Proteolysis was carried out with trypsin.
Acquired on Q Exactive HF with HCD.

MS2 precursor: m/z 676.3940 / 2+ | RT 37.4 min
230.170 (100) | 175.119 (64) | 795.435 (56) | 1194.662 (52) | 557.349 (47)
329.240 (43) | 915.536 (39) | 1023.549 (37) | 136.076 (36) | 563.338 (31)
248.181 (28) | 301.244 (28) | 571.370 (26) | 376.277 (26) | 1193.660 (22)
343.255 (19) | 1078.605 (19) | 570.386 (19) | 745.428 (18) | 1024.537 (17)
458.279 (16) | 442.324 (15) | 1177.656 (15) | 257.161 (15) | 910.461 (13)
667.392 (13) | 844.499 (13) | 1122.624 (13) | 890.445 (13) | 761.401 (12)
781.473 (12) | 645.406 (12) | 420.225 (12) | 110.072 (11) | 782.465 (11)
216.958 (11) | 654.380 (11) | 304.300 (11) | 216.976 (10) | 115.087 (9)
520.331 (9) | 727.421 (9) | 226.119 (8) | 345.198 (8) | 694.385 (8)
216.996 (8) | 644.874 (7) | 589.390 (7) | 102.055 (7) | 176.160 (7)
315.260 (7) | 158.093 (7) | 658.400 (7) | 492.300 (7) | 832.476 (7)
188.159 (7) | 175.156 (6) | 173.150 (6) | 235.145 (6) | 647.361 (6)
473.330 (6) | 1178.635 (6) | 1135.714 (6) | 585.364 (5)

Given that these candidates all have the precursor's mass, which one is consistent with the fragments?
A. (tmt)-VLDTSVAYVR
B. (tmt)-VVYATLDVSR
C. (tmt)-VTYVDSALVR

(tmt)-VLDTSVAYVR, option A. In terms of matched b and y ions, the counts are 14 for A, 5 for B and 5 for C.

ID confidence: high, 99%
Assigned peaks:
m/z 230.170: whole tag
m/z 175.119: y1
m/z 795.435: y7
m/z 557.349: b3
m/z 329.240: b1
m/z 915.536: b7
m/z 1023.549: y9
m/z 136.076: immonium Y
m/z 301.244: a1
m/z 1078.605: b8
m/z 745.428: b5
m/z 442.324: b2
m/z 1177.656: b9
m/z 257.161: y2-NH3
m/z 910.461: y8
m/z 667.392: prec-H2O²⁺
m/z 844.499: b6
m/z 420.225: y3-NH3
m/z 727.421: b5-H2O
m/z 694.385: y6
m/z 158.093: y1-NH3
m/z 658.400: b4